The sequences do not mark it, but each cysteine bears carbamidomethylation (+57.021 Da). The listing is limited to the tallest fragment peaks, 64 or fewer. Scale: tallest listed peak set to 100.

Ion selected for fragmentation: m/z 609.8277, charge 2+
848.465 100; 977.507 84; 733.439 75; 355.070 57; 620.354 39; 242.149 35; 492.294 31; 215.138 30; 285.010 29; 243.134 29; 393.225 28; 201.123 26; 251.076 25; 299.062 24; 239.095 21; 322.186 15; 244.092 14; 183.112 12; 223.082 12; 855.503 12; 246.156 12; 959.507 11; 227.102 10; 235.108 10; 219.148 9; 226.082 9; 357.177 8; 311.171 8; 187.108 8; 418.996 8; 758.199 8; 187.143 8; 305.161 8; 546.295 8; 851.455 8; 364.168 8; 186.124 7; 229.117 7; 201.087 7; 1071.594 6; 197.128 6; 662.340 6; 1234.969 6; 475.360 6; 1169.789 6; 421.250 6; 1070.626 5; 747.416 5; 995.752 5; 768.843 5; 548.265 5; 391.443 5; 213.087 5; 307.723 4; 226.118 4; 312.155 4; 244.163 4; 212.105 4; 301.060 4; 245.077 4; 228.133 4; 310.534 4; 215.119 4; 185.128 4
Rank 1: AGLEDLQVAFR
Match probability: 99%
Explained intensity: 53%; Neutral mass: 1217.641 Da
Assigned peaks: 322.186 [y2], 393.225 [y3], 492.294 [y4], 620.354 [y5], 733.439 [y6], 848.465 [y7], 977.507 [y8], 242.149 [b3], 305.161 [y2-NH3], 201.123 [internal-DL-CO], 215.138 [internal-LE-CO], 228.133 [internal-QV], 229.117 [internal-DL], 243.134 [internal-LE], 245.077 [internal-ED], 357.177 [internal-DLQ]

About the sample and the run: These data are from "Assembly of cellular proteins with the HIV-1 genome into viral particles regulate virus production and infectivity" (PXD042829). The sample was taken from Homo sapiens. The proteins had been digested by trypsin. MS/MS acquired on Q Exactive. Fragments with a clear isotope pattern were recalculated as singly charged ions.